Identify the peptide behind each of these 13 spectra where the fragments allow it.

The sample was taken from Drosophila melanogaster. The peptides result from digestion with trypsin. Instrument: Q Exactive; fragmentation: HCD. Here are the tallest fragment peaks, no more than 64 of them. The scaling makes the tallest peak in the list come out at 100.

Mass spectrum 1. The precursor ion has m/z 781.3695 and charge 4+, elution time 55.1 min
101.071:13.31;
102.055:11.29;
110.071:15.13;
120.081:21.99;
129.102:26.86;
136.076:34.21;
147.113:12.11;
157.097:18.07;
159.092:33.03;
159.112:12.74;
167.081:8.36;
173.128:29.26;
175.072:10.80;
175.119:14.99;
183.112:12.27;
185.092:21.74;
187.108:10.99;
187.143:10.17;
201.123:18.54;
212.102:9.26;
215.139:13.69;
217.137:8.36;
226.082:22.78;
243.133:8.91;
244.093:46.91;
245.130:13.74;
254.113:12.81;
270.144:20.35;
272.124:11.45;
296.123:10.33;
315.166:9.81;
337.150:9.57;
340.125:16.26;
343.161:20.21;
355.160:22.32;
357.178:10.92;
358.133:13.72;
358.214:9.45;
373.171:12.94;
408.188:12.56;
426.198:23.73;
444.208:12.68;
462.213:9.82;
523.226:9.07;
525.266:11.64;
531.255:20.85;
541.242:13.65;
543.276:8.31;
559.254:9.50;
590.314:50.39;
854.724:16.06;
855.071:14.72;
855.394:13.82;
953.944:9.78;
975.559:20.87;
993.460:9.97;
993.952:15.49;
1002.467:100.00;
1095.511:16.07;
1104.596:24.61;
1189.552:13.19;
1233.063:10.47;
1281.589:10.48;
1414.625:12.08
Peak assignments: none made
Interpretation: not identified
Neutral mass: 3121.449 Da

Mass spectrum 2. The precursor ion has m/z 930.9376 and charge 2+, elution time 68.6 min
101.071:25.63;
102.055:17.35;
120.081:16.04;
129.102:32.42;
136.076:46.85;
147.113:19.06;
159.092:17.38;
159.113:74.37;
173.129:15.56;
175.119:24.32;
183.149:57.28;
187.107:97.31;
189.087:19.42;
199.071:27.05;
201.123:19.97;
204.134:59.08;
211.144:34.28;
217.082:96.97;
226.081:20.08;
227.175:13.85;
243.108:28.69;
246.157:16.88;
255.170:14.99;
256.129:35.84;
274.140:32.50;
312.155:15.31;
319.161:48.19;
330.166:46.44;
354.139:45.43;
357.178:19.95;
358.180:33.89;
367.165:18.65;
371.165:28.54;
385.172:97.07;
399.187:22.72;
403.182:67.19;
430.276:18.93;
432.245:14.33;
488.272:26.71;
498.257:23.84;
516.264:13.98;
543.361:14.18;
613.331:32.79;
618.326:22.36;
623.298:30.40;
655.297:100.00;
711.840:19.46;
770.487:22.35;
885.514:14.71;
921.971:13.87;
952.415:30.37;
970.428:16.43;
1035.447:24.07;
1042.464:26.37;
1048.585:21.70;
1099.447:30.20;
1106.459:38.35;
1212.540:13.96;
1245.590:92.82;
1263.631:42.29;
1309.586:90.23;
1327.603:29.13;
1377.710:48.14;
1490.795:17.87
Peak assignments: none made
Interpretation: none found
Neutral mass: 1859.861 Da

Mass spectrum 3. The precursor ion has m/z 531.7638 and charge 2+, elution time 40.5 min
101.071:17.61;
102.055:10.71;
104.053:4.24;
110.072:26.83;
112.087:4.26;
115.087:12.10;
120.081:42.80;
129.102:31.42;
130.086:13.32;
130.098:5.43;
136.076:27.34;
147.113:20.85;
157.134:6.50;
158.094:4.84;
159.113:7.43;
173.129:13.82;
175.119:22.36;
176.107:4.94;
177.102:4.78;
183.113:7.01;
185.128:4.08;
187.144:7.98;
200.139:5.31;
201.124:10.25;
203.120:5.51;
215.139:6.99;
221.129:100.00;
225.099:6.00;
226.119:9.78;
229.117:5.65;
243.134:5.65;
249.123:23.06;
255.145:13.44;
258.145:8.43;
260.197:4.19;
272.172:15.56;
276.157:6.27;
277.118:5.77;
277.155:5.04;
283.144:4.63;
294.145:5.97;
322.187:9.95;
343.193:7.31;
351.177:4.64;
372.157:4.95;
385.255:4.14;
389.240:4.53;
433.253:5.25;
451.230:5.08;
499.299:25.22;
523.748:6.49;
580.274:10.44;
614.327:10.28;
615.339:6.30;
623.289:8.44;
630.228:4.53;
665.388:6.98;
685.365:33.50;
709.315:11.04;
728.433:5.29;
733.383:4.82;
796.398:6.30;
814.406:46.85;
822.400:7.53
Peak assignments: none made
Interpretation: unknown
Neutral mass: 1061.513 Da

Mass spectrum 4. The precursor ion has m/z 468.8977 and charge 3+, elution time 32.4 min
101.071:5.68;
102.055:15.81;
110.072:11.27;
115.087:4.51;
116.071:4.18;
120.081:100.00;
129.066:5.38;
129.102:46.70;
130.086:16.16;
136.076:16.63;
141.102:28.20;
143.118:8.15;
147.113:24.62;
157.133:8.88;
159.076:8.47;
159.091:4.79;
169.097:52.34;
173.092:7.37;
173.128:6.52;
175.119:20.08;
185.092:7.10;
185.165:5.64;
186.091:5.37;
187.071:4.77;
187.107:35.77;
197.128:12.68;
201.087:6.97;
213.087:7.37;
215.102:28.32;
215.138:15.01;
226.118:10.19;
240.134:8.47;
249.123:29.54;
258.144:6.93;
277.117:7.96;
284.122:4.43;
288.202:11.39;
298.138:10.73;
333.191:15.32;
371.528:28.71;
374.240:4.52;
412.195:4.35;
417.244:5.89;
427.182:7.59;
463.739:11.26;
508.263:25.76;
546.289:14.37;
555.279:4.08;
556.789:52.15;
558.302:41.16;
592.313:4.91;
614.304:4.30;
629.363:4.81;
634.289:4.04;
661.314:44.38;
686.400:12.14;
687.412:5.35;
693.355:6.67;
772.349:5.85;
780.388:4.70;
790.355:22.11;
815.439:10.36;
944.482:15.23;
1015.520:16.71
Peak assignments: 175.119 y1 +R, 288.202 y2 +L, 417.244 y3 +E, 546.289 y4 +E, 661.314 y5 +D, 102.055 a1, 215.138 a2
Interpretation: ELGETLTDEELR - fair
Neutral mass: 1403.671 Da

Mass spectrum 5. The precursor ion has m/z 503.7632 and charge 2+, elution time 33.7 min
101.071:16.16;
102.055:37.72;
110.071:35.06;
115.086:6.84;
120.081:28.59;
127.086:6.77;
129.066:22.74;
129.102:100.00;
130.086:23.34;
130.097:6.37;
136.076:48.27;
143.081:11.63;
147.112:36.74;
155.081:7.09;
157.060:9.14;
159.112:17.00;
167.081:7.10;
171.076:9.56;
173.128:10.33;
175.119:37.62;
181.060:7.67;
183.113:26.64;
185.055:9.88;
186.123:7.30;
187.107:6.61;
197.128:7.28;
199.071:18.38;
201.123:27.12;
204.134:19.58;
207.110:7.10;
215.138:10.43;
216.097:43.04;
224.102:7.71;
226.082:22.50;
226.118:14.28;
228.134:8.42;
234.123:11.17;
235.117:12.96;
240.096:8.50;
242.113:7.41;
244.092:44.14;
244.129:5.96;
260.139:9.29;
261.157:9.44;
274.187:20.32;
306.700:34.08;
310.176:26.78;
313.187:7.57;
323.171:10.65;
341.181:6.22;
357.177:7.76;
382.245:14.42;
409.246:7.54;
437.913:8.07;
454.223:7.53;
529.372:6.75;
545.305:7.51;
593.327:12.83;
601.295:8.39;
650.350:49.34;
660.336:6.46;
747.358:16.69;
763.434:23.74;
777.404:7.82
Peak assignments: 147.112 y1 +K, 261.157 y4^2+ +FNL, 650.350 y5 +E, 763.434 y6 +I, 244.092 b2 +EN, 357.177 b3 +I, 129.102 y1-H2O, 130.086 y1-NH3, 226.082 b2-H2O, 102.055 a1, 216.097 a2, 120.081 Imm-F
Interpretation: ENIEFNLK - fair
Neutral mass: 1005.512 Da

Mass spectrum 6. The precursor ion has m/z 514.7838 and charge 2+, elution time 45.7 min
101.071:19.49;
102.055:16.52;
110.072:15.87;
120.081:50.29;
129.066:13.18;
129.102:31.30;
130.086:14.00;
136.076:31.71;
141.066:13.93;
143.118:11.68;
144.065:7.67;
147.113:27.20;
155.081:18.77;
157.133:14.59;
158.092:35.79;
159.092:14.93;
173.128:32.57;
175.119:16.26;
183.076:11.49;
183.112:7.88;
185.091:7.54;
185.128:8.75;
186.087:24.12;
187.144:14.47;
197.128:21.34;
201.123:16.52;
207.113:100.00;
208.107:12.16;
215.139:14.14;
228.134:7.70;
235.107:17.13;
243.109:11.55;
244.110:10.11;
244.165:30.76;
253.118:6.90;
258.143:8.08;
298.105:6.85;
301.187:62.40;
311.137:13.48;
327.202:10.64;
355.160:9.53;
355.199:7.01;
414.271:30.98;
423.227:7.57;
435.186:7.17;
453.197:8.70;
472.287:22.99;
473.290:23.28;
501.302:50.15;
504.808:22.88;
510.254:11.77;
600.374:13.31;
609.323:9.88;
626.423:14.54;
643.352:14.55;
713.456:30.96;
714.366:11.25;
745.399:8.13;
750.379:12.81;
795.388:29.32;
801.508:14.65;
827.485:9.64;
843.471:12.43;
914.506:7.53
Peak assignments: 147.113 y1 +K, 643.352 y5, 843.471 y7 +IS, 914.506 y8 +A, 186.087 b2 +NA, 129.102 y1-H2O, 130.086 y1-NH3, 158.092 a2, 110.072 Imm-H
Interpretation: NAISVHM[Oxidation]IK - tentative; or ETPTVAVSPK - speculative
Different peptides fit this precursor.
Neutral mass: 1027.553 Da

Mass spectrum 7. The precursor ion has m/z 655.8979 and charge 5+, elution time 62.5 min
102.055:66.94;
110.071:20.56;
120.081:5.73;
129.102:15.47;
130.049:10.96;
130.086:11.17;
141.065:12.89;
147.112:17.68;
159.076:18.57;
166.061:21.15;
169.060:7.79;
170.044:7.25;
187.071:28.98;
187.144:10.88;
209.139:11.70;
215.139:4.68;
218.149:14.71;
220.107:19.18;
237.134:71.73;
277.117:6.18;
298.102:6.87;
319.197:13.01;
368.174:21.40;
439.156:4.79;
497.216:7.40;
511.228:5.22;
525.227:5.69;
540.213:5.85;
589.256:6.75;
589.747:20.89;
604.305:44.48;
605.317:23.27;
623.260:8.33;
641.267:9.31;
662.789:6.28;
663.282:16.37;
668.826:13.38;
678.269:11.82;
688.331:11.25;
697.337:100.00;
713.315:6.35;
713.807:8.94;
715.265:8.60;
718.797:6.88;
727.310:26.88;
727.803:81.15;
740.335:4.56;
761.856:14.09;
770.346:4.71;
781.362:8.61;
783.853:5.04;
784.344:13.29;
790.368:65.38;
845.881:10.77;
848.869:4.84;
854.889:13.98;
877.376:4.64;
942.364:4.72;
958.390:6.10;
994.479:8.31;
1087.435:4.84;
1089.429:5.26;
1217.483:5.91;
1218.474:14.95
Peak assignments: none made
Interpretation: no reliable match
Neutral mass: 3274.453 Da

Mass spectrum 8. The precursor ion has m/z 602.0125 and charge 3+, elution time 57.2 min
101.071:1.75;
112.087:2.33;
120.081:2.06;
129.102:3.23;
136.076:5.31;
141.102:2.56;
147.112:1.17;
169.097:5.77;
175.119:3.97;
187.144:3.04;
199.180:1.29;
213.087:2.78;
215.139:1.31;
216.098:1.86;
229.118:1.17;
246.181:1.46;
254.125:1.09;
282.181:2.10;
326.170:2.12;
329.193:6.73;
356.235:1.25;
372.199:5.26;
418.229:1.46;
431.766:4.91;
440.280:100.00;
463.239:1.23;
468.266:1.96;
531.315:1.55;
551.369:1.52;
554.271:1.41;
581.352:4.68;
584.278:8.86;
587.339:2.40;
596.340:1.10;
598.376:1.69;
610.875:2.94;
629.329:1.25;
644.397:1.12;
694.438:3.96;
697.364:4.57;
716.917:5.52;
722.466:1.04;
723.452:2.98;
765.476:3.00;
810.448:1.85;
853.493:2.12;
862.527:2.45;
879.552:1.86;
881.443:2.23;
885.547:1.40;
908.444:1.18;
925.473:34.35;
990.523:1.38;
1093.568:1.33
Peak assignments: none made
Interpretation: no reliable match
Neutral mass: 1803.016 Da

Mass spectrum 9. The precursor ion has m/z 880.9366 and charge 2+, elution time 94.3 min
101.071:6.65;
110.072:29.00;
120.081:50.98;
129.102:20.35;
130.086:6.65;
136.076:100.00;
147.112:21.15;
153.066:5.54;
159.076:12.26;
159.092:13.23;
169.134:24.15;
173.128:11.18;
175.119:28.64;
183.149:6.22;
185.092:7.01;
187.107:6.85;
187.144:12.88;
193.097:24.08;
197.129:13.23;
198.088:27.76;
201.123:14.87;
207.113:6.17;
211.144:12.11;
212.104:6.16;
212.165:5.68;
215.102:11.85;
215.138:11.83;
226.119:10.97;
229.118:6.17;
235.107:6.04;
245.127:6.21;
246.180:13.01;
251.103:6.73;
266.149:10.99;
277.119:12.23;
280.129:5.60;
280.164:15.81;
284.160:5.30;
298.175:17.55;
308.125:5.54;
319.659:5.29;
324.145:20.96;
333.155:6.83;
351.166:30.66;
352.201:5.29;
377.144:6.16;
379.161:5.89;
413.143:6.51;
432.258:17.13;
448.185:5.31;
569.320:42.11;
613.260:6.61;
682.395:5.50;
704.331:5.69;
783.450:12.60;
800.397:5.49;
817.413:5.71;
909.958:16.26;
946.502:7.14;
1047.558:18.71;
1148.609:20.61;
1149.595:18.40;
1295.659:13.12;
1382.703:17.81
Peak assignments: none made
Interpretation: none found
Neutral mass: 1759.859 Da

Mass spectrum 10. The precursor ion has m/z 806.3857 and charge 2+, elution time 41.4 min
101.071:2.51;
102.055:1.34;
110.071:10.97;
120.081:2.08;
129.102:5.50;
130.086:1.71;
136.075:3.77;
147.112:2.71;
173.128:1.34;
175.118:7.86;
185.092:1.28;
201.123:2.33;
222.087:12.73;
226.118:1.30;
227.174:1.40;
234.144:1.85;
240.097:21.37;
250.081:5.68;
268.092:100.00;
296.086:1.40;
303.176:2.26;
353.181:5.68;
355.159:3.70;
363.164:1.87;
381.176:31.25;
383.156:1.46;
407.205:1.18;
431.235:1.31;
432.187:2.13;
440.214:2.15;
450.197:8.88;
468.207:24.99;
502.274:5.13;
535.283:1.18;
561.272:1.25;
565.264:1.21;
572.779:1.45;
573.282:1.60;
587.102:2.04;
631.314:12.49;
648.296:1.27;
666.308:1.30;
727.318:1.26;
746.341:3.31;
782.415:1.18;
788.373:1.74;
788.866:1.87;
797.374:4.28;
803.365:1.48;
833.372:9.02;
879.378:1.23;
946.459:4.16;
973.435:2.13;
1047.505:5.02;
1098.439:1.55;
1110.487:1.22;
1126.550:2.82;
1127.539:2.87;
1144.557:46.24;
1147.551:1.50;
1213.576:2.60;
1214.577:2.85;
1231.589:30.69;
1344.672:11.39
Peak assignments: none made
Interpretation: unknown
Neutral mass: 1610.757 Da

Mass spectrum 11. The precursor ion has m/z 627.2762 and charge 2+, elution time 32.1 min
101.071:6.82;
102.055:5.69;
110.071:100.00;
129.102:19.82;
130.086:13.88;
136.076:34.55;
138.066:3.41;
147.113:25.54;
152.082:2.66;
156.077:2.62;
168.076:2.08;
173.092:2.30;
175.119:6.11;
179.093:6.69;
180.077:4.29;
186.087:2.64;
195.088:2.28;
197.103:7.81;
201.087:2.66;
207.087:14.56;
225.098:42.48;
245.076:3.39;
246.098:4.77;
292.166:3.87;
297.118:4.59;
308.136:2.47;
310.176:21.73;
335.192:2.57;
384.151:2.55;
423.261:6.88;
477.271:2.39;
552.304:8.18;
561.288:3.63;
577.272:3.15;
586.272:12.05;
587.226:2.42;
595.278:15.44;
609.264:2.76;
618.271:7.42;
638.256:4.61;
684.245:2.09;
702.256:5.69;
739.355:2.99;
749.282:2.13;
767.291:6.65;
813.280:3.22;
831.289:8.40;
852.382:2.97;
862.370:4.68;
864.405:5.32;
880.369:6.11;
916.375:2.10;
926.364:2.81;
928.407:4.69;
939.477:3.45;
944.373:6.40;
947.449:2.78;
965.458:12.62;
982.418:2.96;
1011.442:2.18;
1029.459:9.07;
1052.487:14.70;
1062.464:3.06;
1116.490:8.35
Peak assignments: none made
Interpretation: no peptide assigned
Neutral mass: 1252.538 Da

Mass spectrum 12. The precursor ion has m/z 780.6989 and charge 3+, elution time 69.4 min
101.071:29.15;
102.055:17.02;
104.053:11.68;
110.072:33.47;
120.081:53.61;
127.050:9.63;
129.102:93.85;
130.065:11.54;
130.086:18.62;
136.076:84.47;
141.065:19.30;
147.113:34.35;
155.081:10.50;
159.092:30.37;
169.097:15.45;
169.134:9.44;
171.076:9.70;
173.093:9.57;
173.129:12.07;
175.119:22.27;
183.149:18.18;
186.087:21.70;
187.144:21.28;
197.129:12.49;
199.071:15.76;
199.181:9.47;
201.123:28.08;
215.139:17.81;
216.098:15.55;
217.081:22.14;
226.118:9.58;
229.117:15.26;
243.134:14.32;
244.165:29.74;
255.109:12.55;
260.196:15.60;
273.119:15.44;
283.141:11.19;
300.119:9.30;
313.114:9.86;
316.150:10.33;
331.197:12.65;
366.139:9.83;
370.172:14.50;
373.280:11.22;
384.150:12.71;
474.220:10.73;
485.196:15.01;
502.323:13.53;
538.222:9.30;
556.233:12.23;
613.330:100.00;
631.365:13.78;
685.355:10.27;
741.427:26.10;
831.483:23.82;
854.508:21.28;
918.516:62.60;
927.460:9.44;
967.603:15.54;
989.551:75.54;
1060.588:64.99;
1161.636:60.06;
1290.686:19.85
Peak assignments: none made
Interpretation: unassigned
Neutral mass: 2339.075 Da

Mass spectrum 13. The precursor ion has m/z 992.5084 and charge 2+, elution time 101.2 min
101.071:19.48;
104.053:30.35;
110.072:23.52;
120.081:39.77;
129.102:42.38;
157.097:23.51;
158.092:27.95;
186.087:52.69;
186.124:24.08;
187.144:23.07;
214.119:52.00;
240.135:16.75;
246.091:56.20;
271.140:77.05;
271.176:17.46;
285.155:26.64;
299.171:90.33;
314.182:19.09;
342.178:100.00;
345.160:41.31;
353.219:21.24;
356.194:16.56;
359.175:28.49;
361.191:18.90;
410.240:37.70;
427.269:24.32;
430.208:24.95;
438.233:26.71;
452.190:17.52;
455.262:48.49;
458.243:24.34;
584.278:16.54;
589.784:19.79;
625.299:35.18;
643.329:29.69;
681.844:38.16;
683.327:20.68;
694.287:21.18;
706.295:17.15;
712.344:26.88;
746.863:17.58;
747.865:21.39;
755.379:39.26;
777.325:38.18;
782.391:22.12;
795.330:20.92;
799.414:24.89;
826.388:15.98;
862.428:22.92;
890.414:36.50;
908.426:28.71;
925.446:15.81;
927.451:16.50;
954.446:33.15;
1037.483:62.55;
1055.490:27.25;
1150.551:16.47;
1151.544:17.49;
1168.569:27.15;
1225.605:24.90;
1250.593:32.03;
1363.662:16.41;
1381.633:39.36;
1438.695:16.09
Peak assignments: none made
Interpretation: unassigned
Neutral mass: 1983.002 Da